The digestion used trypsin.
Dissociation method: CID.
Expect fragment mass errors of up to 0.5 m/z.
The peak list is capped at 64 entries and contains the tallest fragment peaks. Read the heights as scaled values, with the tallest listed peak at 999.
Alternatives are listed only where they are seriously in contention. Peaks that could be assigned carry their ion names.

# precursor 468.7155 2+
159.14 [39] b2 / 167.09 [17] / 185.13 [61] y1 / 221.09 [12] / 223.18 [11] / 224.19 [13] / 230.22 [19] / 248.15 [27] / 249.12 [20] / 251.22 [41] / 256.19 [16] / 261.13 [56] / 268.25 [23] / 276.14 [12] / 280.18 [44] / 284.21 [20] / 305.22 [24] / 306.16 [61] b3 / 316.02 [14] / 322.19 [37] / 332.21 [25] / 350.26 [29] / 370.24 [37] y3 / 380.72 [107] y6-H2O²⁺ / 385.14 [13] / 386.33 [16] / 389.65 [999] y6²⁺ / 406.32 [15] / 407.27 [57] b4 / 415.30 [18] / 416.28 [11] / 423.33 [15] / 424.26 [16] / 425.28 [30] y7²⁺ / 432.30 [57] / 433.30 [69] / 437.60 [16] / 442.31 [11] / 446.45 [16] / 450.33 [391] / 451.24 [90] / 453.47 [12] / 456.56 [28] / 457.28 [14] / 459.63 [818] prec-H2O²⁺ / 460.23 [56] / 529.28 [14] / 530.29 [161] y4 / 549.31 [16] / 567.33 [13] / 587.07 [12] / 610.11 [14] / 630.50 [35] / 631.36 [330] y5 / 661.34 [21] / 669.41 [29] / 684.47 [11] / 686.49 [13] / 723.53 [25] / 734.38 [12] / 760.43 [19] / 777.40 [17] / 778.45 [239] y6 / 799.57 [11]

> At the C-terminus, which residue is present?
The residue is arginine (R).

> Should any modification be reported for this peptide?
Yes, record carbamidomethylation on C5 and a heavy SILAC label on R8.

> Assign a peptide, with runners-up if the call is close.
SAFTC[+57.0215]NAR[+10.0083]
Match probability: 99%

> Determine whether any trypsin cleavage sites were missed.
The peptide contains none.